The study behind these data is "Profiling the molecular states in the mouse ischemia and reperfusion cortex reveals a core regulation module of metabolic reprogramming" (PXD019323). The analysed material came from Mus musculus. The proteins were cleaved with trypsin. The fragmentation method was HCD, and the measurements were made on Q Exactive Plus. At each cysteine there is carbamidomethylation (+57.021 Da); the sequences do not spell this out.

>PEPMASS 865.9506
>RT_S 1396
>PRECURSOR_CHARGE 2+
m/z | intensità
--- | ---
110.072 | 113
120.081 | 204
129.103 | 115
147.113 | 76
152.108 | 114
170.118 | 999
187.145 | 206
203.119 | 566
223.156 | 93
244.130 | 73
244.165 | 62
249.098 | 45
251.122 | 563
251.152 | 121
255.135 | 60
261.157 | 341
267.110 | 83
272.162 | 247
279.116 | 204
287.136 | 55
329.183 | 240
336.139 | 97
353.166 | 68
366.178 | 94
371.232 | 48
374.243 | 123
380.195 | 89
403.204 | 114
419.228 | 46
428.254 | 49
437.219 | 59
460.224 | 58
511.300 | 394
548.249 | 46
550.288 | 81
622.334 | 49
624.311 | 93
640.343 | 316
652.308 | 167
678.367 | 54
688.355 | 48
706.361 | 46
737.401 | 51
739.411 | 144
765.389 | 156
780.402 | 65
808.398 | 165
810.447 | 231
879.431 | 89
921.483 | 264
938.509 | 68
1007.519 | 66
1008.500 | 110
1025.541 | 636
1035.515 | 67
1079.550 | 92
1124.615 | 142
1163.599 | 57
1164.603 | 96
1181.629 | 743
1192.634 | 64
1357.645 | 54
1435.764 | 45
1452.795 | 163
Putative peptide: FMGK[+86.0368]GVSQAVEHINK, 0.90
Elemental formula: C76H123N21O23S; Error: +2.6 ppm; Intensity explained: 66%; Bond coverage: 13 of 14; Measured neutral mass: 1729.887 Da; Order not shown by the fragments: F1-M2
Fragment matches: imm(H) = 110.07 | imm(F) = 120.08 | y1-H2O = 129.10 | y1 = 147.11 | internal HI-CO = 223.16 | y2-NH3 = 244.13 | internal GK[+86.0368]-CO = 244.17 | internal EH-H2O = 249.10 | a2 = 251.12 | internal HI = 251.15 | y2 = 261.16 | internal EH = 267.11 | internal GK[+86.0368] = 272.16 | b2 = 279.12 | internal SQA = 287.14 | internal GK[+86.0368]G = 329.18 | b3 = 336.14 | internal VEH = 366.18 | internal K[+86.0368]GV = 371.23 | y3 = 374.24 | internal EHI = 380.20 | internal MGK[+86.0368] = 403.20 | internal GK[+86.0368]GV = 428.25 | internal AVEH = 437.22 | internal MGK[+86.0368]G = 460.22 | y4 = 511.30 | y5-H2O = 622.33 | y5 = 640.34 | a6 = 678.37 | b6-H2O = 688.36 | b6 = 706.36 | y6 = 739.41 | y7 = 810.45 | y8-NH3 = 921.48 | y8 = 938.51 | y9 = 1025.54 | y10 = 1124.62 | y11-NH3 = 1164.60 | y11 = 1181.63 | y13-NH3 = 1435.76 | y13 = 1452.80